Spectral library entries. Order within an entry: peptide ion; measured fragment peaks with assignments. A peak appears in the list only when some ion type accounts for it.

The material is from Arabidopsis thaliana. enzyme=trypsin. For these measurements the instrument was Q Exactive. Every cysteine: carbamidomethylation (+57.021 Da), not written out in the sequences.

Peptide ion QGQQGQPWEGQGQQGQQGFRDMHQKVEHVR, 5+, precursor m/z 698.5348
314.142	11	b3
425.181	6	b4-17
442.204	4	b4
482.195	8	b5-17
540.288	4	y4
582.309	17	y9(2+)
598.264	4	PWEGQ internal
610.253	16	b6-17
627.287	24	b6
639.360	6	y5
651.323	11	y16(3+)
724.343	7	b7
755.717	48	y19(3+)
767.458	4	y6
817.401	100	y21(3+)
819.920	12	y13(2+)
860.416	67	y22(3+)
883.948	11	y14(2+)
895.521	4	y7
910.409	9	b8
922.451	20	y23(3+)
947.965	10	y15(2+)
954.794	32	y24(3+)
976.489	41	y16(2+)
1040.518	26	y17(2+)
1133.063	31	y19(2+)
How sure: 99%

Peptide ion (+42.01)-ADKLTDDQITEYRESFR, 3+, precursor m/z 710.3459
339.177	2	y5-17(2+)
429.223	5	y6(2+)
452.247	6	b4-18
470.260	6	b4
634.318	9	y15(3+)
655.823	3	y10-18(2+)
664.835	22	y10(2+)
672.658	5	y16(3+)
677.338	2	y5-17
686.334	2	b6
704.337	9	parent-18(3+)
722.347	24	y11(2+)
779.862	20	y12(2+)
821.385	6	y13-18(2+)
830.390	100	y13(2+)
840.395	4	y6-17
857.421	2	y6
877.927	6	y14-18(2+)
886.929	93	y14(2+)
950.977	8	y15(2+)
969.450	2	y7-17
1008.483	6	y16(2+)
1070.493	9	y8-17
How sure: 99%

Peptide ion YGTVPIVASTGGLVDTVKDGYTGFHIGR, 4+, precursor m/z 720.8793
310.214	10	VPI internal
322.146	18	b3
482.286	4	y4
612.322	3	y17(3+)
625.818	8	y11(2+)
665.015	6	y19(3+)
686.383	8	y6
694.027	5	y20(3+)
783.390	18	y14(2+)
787.422	9	y7
820.767	9	y24(3+)
832.923	19	y15(2+)
917.979	15	y17(2+)
937.470	4	y18-18(2+)
946.492	36	y18(2+)
997.014	25	y19(2+)
1007.511	30	y9
1040.529	58	y20(2+)
1076.048	83	y21(2+)
1116.570	12	y22-18(2+)
1122.539	33	y10
1125.581	100	y22(2+)
1182.120	11	y23(2+)
1250.631	36	y11
1450.745	17	y13
1565.786	30	y14
How sure: 99%